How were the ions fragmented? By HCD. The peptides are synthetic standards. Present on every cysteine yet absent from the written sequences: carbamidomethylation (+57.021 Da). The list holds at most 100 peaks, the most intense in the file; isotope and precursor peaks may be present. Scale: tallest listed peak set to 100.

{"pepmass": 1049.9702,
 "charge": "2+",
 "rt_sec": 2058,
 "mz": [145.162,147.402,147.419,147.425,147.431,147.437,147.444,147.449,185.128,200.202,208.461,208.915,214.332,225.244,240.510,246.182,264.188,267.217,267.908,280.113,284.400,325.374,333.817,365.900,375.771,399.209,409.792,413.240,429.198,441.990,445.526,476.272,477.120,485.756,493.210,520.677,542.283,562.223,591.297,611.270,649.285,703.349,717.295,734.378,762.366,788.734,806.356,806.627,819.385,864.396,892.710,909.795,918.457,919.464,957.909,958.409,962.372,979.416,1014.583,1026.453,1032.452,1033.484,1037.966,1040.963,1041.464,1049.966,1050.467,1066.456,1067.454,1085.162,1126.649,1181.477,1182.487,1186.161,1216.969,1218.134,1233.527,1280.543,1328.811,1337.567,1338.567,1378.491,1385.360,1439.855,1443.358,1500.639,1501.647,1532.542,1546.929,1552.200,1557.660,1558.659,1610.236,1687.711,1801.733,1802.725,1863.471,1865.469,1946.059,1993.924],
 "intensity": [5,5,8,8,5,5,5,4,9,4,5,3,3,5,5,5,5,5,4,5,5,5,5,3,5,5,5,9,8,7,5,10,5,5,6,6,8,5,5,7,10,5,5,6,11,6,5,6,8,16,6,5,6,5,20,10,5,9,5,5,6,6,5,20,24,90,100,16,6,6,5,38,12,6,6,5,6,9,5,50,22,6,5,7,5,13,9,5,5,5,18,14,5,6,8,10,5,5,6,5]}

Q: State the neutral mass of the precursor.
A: A neutral mass of 2097.926 Da follows from (m/z − 1.00728) × 2.

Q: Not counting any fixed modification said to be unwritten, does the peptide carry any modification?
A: No reportable modification.

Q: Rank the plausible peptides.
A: LALDEGYGVDSDGSEDTEVK
Certainty: very strong
Also possible: n/a

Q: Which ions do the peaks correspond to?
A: 185.128 b2; 246.182 y2; 413.240 b4; 429.198 internal ALDE; 476.272 y4; 542.283 b5; 591.297 y5; 734.378 a7; 762.366 b7; 819.385 b8; 864.396 y8; 918.457 b9; 919.464 b9 isotope; 957.909 y18^2+; 958.409 y18^2+ isotope; 979.416 y9; 1033.484 b10; 1040.963 parent-H2O^2+; 1041.464 parent-H2O^2+ isotope; 1049.966 parent^2+; 1050.467 parent^2+ isotope; 1066.456 y10; 1067.454 y10 isotope; 1181.477 y11; 1182.487 y11 isotope; 1280.543 y12; 1337.567 y13; 1338.567 y13 isotope; 1500.639 y14; 1501.647 y14 isotope; 1557.660 y15; 1558.659 y15 isotope; 1801.733 y17; 1802.725 y17 isotope

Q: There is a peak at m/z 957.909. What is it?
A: m/z 957.909 is due to y18^2+, that is, the last 18 residues (LDEGYGVDSDGSEDTEVK), charge 2+.

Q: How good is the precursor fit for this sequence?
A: m/z calculated: 1049.9686. Resulting error: +1.5 ppm.

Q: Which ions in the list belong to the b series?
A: b2, b4, b5, b7, b8, b9 and b10.